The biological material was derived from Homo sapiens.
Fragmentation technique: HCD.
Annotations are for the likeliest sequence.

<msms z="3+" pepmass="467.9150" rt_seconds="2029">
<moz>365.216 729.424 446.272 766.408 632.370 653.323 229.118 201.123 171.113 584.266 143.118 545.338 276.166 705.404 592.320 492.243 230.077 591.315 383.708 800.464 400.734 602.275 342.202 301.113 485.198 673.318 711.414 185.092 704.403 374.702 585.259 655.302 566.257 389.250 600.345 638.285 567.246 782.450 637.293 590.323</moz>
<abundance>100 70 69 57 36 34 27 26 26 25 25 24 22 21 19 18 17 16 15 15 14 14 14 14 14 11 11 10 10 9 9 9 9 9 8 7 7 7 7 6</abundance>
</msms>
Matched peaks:
int VA-28 143.118
int VA 171.113
int PS 185.092
int TV 201.123
b2 230.077
y2 276.166
b3 301.113
y7^2+ 365.216
y3 389.250
y8^2+ 400.734
y4 446.272
b5-18 485.198
y5 545.338
b6-18 584.266
b6 602.275
y6 632.370
b7-18 655.302
b7 673.318
y7-18 711.414
y7 729.424
y8-18 782.450
y8 800.464
Call: N[Deamidated]NATTVAPSVGITR
Estimated probability: 0.60
Other candidates: NN[Deamidated]ATTVAPSVGITR 0.40
Measured neutral mass: 1400.723 Da